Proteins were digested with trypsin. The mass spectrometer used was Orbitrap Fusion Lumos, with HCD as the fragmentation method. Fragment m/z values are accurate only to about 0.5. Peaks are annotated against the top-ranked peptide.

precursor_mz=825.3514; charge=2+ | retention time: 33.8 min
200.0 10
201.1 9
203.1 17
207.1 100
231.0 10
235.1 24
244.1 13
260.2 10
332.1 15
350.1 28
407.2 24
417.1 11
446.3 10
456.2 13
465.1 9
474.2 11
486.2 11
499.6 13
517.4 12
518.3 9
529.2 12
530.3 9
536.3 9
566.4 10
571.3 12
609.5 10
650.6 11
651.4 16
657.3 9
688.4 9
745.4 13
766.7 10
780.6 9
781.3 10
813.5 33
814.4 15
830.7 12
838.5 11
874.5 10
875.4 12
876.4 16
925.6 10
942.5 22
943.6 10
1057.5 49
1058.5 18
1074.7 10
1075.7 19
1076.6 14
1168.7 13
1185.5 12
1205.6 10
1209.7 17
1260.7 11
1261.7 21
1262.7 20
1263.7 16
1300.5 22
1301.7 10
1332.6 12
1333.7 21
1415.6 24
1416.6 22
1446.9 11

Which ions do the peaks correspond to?
260.2 -> y2, 536.3 -> y4, 813.5 -> y6, 942.5 -> y7, 1057.5 -> y8, 529.2 -> y8++, 1185.5 -> y9, 1300.5 -> y10, 1415.6 -> y11, 235.1 -> b2, 350.1 -> b3, 465.1 -> b4, 332.1 -> b3-H2O, 207.1 -> a2, 407.2 -> y3 or y6++, 814.4 -> y6 13C, 943.6 -> y7 13C, 1058.5 -> y8 13C, 1301.7 -> y10 13C, 1416.6 -> y11 13C

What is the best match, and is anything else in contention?
1. SFDDQDEYNEFIK (prob. 0.99)

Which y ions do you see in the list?
y2, y4, y6, y7, y8, y9, y10 and y11.

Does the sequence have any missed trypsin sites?
Count: 0.